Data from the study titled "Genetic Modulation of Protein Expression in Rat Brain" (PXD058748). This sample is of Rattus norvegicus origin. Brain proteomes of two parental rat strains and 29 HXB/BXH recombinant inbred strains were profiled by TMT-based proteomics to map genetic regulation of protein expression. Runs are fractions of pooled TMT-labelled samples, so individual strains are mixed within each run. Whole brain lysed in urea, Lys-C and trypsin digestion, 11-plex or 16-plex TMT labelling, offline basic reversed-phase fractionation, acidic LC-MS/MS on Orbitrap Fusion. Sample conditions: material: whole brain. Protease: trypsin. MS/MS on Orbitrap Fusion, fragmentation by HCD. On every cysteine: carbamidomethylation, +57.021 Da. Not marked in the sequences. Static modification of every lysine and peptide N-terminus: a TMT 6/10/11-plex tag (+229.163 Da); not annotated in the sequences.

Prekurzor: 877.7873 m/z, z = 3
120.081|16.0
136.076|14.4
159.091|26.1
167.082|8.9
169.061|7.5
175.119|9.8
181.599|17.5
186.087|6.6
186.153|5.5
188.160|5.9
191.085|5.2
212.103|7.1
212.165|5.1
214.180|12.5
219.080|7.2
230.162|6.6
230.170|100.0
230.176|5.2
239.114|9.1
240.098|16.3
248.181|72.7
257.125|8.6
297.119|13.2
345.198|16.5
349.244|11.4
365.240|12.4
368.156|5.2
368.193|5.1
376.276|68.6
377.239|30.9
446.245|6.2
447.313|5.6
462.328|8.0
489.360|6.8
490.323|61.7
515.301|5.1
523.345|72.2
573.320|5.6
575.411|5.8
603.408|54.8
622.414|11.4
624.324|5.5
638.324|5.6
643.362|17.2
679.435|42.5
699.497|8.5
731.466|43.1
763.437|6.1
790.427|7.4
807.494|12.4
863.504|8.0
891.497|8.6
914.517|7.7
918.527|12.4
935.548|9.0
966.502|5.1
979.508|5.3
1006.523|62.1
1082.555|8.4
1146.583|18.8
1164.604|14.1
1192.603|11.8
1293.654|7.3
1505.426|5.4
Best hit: FLIQCDWTM[Oxidation]AGQQQGVFK
Confidence: high, 99%
Alternative assignments: none found
Modified residues: oxidation on M9 | Formula: C113[13C]8H185N27[15N]2O32S2 | Calculated mass: 2630.3391 Da | Mass error: +0.4 ppm | Matched intensity: 65% | Bond coverage: 14 of 17 | Protein's organism: Rattus norvegicus | Precursor neutral mass: 2630.340 Da | Stretches of unproven order: M9-Q12
Labelled peaks:
120.081|16.0 = Imm-F
136.076|14.4 = ?
159.091|26.1 = Imm-W
167.082|8.9 = ?
169.061|7.5 = ?
175.119|9.8 = ?
181.599|17.5 = ?
186.087|6.6 = internal GQ
186.153|5.5 = ?
188.160|5.9 = ?
191.085|5.2 = internal M[Oxidation]A-CO
212.103|7.1 = ?
212.165|5.1 = ?
214.180|12.5 = ?
219.080|7.2 = internal M[Oxidation]A
230.162|6.6 = ?
230.170|100.0 = whole tag
230.176|5.2 = ?
239.114|9.1 = ?
240.098|16.3 = ?
248.181|72.7 = ?
257.125|8.6 = internal QQ
297.119|13.2 = ?
345.198|16.5 = ?
349.244|11.4 = a1
365.240|12.4 = ?
368.156|5.2 = ?
368.193|5.1 = ?
376.276|68.6 = y1
377.239|30.9 = b1
446.245|6.2 = ?
447.313|5.6 = ?
462.328|8.0 = a2
489.360|6.8 = ?
490.323|61.7 = b2
515.301|5.1 = ?
523.345|72.2 = y2
573.320|5.6 = ?
575.411|5.8 = a3
603.408|54.8 = b3
622.414|11.4 = y3
624.324|5.5 = ?
638.324|5.6 = ?
643.362|17.2 = ?
679.435|42.5 = y4
699.497|8.5 = ?
731.466|43.1 = b4
763.437|6.1 = ?
790.427|7.4 = ?
807.494|12.4 = y5
863.504|8.0 = a5
891.497|8.6 = b5
914.517|7.7 = ?
918.527|12.4 = y6-NH3
935.548|9.0 = y6
966.502|5.1 = ?
979.508|5.3 = ?
1006.523|62.1 = b6
1082.555|8.4 = ?
1146.583|18.8 = ?
1164.604|14.1 = a7
1192.603|11.8 = b7
1293.654|7.3 = b8
1505.426|5.4 = ?